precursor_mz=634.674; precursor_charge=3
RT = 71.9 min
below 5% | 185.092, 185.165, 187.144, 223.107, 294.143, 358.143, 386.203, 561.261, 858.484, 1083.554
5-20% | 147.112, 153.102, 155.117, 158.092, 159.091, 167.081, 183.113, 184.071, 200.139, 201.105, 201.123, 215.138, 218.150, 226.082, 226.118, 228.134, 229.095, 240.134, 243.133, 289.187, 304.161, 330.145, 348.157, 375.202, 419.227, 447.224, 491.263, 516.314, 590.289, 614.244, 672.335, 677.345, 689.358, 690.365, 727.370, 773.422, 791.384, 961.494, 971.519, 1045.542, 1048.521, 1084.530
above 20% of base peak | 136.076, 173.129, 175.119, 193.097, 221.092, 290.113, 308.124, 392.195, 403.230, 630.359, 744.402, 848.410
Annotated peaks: y1+ +R at 175.119 | y2+ +E at 304.161 | y3+ +V at 403.230 | y4+ +I at 516.314 | y5+ +N at 630.359 | y6+ +N at 744.402 | y8+ +NL at 971.519 | b5+ at 590.289 | b6+ +V at 689.358 | b9+ +LEN at 1045.542 | y1-NH3+ at 158.092 | y3-NH3+ at 386.203 | y6-NH3+ at 727.370 | y9-NH3+ at 1083.554 | b2-NH3+ at 226.118 | b6-NH3+ at 672.335 | internal-PSY-H2O at 330.145 | internal-PSY at 348.157 | internal-PSYV at 447.224 | imm. Y at 136.076
Sequence: KNPSYVLENLNNIVER [99%]
Theoretical neutral mass: 1901.0007 Da | Intensity explained: 42% | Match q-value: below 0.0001 | Neutral mass: 1901.000 Da | Order not shown by the fragments: K1-Y5, L7-E8

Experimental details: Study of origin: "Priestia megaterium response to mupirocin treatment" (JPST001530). The sample analysed here came from Priestia megaterium NBRC 15308 = ATCC 14581. Experimental condition: strain: NBRC 15308 (ATCC 14581). Digestion protease: trypsin. What were the spectra measured on? Q Exactive.